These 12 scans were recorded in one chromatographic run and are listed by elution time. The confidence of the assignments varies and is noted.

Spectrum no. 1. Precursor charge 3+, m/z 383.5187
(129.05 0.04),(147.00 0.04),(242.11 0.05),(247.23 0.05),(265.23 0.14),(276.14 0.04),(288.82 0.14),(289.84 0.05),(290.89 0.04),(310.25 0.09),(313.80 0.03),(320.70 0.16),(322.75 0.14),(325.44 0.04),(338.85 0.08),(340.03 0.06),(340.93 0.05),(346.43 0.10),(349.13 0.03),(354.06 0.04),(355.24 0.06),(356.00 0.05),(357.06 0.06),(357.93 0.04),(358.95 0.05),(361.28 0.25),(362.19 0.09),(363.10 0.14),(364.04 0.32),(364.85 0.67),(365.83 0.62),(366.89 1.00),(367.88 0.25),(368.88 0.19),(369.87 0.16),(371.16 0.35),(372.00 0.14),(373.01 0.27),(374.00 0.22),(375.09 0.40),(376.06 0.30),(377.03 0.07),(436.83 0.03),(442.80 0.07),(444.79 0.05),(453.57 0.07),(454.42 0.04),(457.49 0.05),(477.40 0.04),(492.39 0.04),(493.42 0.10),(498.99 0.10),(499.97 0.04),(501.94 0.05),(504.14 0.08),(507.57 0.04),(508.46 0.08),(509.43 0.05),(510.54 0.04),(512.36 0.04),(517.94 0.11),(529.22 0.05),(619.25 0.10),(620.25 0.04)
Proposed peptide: YTKHEDMPK
Assignment confidence: 0.95
Backbone bonds with an ion: 5 of 8 | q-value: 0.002
Peak identities:
147.00,y1
375.09,y3
619.25,y5
310.25,y5++
493.42,y8++
265.23,b2
620.25,y5 M+1

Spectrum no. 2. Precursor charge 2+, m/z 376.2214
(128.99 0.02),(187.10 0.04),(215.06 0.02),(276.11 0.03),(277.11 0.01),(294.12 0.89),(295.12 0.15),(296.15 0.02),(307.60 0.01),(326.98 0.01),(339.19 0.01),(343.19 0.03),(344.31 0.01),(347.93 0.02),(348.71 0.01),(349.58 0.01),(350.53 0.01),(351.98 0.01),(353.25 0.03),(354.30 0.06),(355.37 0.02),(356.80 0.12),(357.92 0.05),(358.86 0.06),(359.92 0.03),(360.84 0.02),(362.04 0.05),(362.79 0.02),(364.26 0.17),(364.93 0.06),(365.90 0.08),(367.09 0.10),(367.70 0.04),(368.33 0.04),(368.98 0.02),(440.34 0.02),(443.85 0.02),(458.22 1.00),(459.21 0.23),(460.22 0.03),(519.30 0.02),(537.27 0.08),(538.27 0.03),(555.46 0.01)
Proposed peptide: unknown

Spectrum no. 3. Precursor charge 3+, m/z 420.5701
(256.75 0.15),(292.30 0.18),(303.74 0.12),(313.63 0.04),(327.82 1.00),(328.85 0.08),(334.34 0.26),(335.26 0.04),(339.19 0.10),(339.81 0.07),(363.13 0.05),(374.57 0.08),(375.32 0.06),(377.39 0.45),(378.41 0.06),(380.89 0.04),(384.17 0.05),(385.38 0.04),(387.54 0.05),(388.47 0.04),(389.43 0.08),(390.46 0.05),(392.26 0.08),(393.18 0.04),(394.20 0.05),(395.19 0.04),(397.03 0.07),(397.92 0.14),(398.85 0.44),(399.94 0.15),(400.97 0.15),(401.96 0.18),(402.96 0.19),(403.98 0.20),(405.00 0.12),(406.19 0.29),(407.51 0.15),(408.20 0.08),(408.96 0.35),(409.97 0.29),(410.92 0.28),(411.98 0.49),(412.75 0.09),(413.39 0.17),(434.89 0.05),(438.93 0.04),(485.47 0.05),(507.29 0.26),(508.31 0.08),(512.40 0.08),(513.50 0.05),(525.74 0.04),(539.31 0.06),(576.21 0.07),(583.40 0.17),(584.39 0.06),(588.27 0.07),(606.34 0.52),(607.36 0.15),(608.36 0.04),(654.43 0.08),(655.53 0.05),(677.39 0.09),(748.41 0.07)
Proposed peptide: KGVVQAAVDTGSK
Assignment confidence: 0.99
Backbone bonds with an ion: 6 of 12 | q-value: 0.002
Peak identities:
392.26,y4
507.29,y5
606.34,y6
303.74,y6++
677.39,y7
339.19,y7++
748.41,y8
438.93,y9++
384.17,b4
512.40,b5
256.75,b5++
583.40,b6
292.30,b6++
654.43,b7
327.82,b7++
377.39,b8++
434.89,b9++
508.31,y5 M+1
584.39,b6 M+1
607.36,y6 M+1
655.53,b7 M+1

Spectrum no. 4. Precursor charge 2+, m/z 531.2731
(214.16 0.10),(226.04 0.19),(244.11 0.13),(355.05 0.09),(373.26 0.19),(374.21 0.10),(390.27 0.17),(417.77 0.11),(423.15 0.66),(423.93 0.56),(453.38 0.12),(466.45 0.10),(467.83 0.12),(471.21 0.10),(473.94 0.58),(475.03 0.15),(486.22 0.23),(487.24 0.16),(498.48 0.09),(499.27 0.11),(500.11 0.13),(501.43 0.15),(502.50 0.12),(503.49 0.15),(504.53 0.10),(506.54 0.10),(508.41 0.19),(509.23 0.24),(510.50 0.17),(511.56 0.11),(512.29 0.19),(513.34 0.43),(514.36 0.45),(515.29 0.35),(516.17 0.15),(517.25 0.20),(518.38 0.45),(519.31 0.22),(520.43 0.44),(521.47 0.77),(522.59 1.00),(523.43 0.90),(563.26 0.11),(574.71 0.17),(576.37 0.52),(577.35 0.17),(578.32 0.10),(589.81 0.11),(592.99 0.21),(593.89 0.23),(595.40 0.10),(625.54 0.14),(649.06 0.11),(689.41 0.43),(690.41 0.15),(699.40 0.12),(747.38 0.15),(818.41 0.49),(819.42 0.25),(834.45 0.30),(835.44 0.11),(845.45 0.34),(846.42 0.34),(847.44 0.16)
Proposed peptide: DKEIWNTR
Assignment confidence: 0.99
Backbone bonds with an ion: 5 of 7 | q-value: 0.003
Peak identities:
390.27,y3
576.37,y4
689.41,y5
818.41,y6
473.94,y7++
244.11,b2
373.26,b3
486.22,b4
226.04,b2-H2O
355.05,b3-H2O
522.59,prec-H2O++
577.35,y4 M+1
690.41,y5 M+1
819.42,y6 M+1

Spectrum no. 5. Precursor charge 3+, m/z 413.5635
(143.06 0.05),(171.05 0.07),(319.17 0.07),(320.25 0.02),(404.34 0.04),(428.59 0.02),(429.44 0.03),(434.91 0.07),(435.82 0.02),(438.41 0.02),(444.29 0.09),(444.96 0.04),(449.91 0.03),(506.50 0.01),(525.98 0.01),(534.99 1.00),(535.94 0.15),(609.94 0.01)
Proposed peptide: GIGLSLHDAIDK
Assignment confidence: 0.80
Peak identities:
449.91,y8++
534.99,y10++
171.05,b2
143.06,a2

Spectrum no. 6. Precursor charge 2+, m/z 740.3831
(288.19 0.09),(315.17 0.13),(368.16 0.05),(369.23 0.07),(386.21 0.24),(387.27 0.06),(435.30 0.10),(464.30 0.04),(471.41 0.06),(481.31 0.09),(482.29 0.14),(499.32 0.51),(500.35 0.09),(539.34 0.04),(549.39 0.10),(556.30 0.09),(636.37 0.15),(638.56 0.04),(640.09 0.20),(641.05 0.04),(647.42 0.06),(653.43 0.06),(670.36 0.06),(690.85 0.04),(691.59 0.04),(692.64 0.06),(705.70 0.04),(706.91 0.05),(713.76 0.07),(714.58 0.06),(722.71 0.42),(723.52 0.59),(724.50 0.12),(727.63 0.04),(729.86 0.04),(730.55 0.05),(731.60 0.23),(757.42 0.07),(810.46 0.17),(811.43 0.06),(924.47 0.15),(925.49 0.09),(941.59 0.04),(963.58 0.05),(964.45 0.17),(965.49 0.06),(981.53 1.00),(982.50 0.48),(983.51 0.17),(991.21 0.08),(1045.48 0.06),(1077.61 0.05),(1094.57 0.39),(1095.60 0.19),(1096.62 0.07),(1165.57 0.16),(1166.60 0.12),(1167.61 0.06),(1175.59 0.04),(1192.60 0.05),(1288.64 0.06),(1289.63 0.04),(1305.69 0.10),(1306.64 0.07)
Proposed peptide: SNLAIGNSSSNFLR
Assignment confidence: 0.99
Backbone bonds with an ion: 12 of 13 | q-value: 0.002
Peak identities:
288.19,y2
435.30,y3
549.39,y4
636.37,y5
723.52,y6
810.46,y7
924.47,y8
981.53,y9
1094.57,y10
1165.57,y11
640.09,y12++
315.17,b3
386.21,b4
499.32,b5
556.30,b6
670.36,b7
757.42,b8
1045.48,b11
1192.60,b12
1305.69,b13
963.58,y9-H2O
964.45,y9-NH3
1077.61,y10-NH3
368.16,b4-H2O
369.23,b4-NH3
481.31,b5-H2O
482.29,b5-NH3
539.34,b6-NH3
653.43,b7-NH3
1175.59,b12-NH3
1288.64,b13-NH3
471.41,a5
731.60,prec-H2O++
387.27,b4 M+1
500.35,b5 M+1
724.50,y6 M+1
811.43,y7 M+1
925.49,y8 M+1
965.49,y9-NH3 M+1
982.50,y9 M+1
1095.60,y10 M+1
1166.60,y11 M+1
1289.63,b13-NH3 M+1
1306.64,b13 M+1

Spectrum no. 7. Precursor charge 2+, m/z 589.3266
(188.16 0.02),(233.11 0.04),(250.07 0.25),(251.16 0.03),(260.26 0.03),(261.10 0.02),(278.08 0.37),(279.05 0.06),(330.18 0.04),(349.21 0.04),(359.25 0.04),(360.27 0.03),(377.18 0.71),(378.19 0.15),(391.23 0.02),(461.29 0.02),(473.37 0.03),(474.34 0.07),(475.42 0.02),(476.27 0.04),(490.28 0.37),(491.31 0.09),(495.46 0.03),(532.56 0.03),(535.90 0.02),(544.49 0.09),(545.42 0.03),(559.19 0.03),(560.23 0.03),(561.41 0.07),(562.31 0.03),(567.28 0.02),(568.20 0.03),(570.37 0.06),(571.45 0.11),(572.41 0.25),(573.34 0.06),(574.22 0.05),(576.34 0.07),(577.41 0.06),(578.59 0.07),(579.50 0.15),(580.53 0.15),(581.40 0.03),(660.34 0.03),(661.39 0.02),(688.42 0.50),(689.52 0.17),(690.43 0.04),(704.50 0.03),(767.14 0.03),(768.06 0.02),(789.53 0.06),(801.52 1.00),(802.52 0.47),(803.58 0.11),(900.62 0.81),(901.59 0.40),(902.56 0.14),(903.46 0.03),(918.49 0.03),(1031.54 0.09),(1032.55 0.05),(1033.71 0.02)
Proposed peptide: NYVIVDDVIK
Assignment confidence: 0.99
Backbone bonds with an ion: 6 of 9 | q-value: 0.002
Peak identities:
260.26,y2
474.34,y4
688.42,y6
801.52,y7
900.62,y8
278.08,b2
377.18,b3
490.28,b4
704.50,b6
918.49,b8
1031.54,b9
473.37,b4-NH3
572.41,b5-NH3
250.07,a2
349.21,a3
571.45,b5-H2O or y5-H2O
580.53,prec-H2O++
378.19,b3 M+1
475.42,y4 M+1
491.31,b4 M+1
573.34,b5-NH3 M+1
689.52,y6 M+1
802.52,y7 M+1
901.59,y8 M+1
1032.55,b9 M+1

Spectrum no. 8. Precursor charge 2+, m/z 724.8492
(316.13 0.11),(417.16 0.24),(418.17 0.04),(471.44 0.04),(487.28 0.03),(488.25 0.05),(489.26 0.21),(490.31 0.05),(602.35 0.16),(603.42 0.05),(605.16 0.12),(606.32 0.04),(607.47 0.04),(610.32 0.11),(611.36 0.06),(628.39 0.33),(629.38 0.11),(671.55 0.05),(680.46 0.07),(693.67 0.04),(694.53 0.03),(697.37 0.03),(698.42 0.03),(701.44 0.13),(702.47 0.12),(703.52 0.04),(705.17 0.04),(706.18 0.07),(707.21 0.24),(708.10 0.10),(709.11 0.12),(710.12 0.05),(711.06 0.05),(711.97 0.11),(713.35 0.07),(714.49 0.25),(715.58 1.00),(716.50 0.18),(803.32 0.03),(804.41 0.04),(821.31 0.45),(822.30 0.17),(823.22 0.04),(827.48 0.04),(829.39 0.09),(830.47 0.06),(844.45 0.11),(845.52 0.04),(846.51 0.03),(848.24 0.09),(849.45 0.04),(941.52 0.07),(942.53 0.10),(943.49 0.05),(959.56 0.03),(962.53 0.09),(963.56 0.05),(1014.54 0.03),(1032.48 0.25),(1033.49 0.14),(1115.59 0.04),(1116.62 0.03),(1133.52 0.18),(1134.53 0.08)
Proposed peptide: VSLNTISEGMTPEA
Assignment confidence: 0.90
Backbone bonds with an ion: 4 of 13 | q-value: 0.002
Peak identities:
316.13,y3
417.16,y4
605.16,y6
821.31,y8
628.39,b6
844.45,b8
1032.48,b10
1133.52,b11
803.32,y8-H2O
610.32,b6-H2O
697.37,b7-H2O
827.48,b8-NH3
1014.54,b10-H2O
1115.59,b11-H2O
487.28,a5
715.58,prec-H2O++
418.17,y4 M+1
606.32,y6 M+1
629.38,b6 M+1
822.30,y8 M+1
845.52,b8 M+1
1033.49,b10 M+1
1134.53,b11 M+1

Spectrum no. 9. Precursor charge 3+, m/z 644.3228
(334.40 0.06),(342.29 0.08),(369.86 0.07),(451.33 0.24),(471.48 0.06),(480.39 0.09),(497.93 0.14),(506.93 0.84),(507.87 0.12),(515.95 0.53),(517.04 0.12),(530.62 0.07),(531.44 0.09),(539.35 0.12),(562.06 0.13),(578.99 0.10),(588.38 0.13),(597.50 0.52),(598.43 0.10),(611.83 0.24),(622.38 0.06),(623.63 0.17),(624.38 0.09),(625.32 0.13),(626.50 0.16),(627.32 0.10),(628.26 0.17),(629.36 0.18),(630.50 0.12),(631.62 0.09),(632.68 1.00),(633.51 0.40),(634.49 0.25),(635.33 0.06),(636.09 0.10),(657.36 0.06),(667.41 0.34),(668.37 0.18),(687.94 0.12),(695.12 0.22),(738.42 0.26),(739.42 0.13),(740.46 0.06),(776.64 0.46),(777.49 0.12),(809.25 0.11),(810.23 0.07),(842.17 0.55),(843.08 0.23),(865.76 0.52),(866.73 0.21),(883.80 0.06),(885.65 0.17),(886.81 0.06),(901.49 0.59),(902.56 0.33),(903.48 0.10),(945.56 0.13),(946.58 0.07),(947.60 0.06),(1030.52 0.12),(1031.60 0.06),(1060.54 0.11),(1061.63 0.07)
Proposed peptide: ETVNIVSDTAYAPFEFK
Assignment confidence: 0.55
Peak identities:
667.41,y5
334.40,y5++
738.42,y6
369.86,y6++
901.49,y7
451.33,y7++
687.94,y12++
480.39,b9++
1030.52,b10
515.95,b10++
597.50,b11++
632.68,b12++
539.35,b5-H2O
471.48,b9-H2O++
506.93,b10-H2O++
588.38,b11-H2O++
668.37,y5 M+1
739.42,y6 M+1
902.56,y7 M+1
1031.60,b10 M+1

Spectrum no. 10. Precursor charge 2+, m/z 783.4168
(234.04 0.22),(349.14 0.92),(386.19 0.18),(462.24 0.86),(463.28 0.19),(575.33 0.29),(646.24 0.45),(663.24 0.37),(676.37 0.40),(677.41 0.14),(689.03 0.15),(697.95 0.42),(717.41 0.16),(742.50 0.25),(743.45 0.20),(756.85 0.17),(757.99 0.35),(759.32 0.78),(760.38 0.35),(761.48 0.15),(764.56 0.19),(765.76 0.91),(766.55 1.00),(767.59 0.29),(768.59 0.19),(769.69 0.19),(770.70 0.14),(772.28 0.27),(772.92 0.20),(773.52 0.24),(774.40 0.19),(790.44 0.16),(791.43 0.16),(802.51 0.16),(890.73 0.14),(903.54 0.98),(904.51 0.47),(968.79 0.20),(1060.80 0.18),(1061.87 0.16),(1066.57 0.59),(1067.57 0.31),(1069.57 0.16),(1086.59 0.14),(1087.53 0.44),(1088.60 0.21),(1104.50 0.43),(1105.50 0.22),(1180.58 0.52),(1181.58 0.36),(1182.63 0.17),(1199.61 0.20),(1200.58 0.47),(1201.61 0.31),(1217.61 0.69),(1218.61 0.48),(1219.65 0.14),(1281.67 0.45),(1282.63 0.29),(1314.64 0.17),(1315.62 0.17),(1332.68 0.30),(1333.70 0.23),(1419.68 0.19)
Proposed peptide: GNLTNYINTILN(+0.98)SK
Assignment confidence: 0.99
Backbone bonds with an ion: 12 of 13
Peak identities:
234.04,y2
349.14,y3
462.24,y4
575.33,y5
676.37,y6
790.44,y7
903.54,y8
1066.57,y9
1180.58,y10
1281.67,y11
697.95,y12++
386.19,b4
663.24,b6
1104.50,b10
1217.61,b11
1332.68,b12
1419.68,b13
689.03,y12-H2O++
646.24,b6-NH3
759.32,b7-NH3
1086.59,b10-H2O
1087.53,b10-NH3
1199.61,b11-H2O
1200.58,b11-NH3
1314.64,b12-H2O
1315.62,b12-NH3
463.28,y4 M+1
677.41,y6 M+1
760.38,b7-NH3 M+1
904.51,y8 M+1
1067.57,y9 M+1
1088.60,b10-NH3 M+1
1105.50,b10 M+1
1181.58,y10 M+1
1201.61,b11-NH3 M+1
1218.61,b11 M+1
1282.63,y11 M+1
1333.70,b12 M+1

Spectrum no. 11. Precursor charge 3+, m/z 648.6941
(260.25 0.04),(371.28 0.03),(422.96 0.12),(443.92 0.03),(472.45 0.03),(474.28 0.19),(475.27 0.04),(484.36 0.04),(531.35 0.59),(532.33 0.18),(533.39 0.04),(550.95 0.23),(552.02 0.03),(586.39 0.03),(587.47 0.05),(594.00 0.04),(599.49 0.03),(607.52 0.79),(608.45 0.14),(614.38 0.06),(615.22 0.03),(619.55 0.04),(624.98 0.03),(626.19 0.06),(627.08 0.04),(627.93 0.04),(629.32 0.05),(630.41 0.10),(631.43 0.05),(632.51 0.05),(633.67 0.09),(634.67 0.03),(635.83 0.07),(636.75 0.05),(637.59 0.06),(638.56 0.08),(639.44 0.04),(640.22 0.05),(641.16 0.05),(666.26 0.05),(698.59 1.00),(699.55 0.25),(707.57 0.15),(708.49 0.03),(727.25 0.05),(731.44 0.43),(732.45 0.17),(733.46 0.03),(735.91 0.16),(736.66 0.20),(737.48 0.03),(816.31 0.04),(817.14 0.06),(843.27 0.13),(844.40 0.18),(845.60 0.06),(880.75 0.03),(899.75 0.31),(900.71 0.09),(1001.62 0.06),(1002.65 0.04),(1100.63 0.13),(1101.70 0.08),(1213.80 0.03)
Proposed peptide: VSLNSISNADVISIGDVLK
Assignment confidence: 0.90
Backbone bonds with an ion: 9 of 18 | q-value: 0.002
Peak identities:
260.25,y2
474.28,y4
531.35,y5
731.44,y7
844.40,y8
422.96,y8++
472.45,y9++
614.38,b6
443.92,b9++
1001.62,b10
1100.63,b11
550.95,b11++
1213.80,b12
607.52,b12++
707.57,b14++
735.91,b15++
843.27,b17++
899.75,b18++
698.59,b14-H2O++
586.39,a6
475.27,y4 M+1
532.33,y5 M+1
732.45,y7 M+1
1002.65,b10 M+1
1101.70,b11 M+1

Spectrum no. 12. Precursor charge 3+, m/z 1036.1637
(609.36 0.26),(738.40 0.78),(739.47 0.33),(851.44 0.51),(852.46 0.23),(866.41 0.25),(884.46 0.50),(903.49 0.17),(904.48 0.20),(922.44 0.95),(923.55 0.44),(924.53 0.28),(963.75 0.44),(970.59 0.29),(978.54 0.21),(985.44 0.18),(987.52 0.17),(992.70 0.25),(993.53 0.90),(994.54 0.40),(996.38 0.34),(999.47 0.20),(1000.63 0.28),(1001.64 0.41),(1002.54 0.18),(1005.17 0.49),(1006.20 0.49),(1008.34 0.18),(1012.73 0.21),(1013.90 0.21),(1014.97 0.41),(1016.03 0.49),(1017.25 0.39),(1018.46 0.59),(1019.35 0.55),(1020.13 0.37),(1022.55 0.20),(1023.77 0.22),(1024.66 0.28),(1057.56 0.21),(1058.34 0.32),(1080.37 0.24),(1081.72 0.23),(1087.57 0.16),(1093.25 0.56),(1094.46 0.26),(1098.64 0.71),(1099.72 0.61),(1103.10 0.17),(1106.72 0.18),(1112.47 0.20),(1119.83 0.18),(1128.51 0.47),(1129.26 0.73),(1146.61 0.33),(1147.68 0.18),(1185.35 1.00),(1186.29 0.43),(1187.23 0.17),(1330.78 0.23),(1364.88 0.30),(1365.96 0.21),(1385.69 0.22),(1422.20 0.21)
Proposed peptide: SLGVGQGADVTISAEGADADDAIAAIEETMTK
Assignment confidence: 0.90
Backbone bonds with an ion: 11 of 31 | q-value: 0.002
Peak identities:
609.36,y5
738.40,y6
851.44,y7
922.44,y8
993.53,y9
1106.72,y10
1005.17,y20++
884.46,b10
985.44,b11
1098.64,b12
1385.69,b15
1057.56,b23++
1093.25,b24++
1128.51,b25++
1185.35,b26++
1364.88,b29++
904.48,y8-H2O
1103.10,y22-H2O++
866.41,b10-H2O
739.47,y6 M+1
852.46,y7 M+1
923.55,y8 M+1
994.54,y9 M+1
1099.72,b12 M+1

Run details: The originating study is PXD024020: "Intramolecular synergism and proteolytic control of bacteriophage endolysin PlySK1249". Organisms in this study: Streptococcus agalactiae FSL S3-026 and Streptococcus dysgalactiae subsp. equisimilis SK1249. Peptides were generated by digestion with trypsin. Low-resolution MS/MS; allow 0.5 m/z on fragment masses.